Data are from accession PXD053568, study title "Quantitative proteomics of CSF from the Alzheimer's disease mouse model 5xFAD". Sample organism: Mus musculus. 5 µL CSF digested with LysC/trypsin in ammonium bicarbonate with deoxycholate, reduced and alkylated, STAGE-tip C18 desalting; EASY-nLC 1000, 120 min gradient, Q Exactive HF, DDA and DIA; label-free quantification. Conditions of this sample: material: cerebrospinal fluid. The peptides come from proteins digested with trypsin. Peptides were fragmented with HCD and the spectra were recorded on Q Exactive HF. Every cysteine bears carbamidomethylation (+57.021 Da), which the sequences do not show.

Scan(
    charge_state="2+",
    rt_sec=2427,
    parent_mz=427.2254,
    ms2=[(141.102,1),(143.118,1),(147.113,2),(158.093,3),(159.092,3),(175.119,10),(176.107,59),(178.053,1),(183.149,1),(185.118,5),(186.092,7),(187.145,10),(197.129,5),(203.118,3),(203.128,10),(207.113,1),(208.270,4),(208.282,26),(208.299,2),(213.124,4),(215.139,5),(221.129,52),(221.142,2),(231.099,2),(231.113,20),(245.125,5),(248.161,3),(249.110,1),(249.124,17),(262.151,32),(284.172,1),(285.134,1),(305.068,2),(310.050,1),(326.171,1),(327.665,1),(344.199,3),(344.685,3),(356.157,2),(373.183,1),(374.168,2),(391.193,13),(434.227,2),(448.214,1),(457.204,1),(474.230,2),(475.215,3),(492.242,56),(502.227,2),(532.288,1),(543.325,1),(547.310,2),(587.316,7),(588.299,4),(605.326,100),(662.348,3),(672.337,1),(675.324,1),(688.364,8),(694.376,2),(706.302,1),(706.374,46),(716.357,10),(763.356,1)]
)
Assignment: FTLTESR, probability 0.99
Calculated monoisotopic mass: 852.4341 Da; Error: +2.5 ppm; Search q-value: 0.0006; Protein match: Peptidyl-glycine alpha-amidating monooxygenase (Pam, P97467); Residues: 809-815; Species: Mus musculus
Annotated peaks:
- y1-NH3, 158.093
- y1, 175.119
- int. TL-CO, 187.145
- int. TL-H2O, 197.129
- int. TL, 215.139
- a2, 221.129
- int. TE, 231.099
- b2-H2O, 231.113
- y2-NH3, 245.125
- b2, 249.124
- y2, 262.151
- b3-H2O, 344.199
- y6-H2O++, 344.685
- y3-H2O, 373.183
- y3-NH3, 374.168
- y3, 391.193
- y4-H2O, 474.230
- y4-NH3, 475.215
- y4, 492.242
- y5-H2O, 587.316
- y5-NH3, 588.299
- y5, 605.326
- y6-H2O, 688.364
- y6, 706.374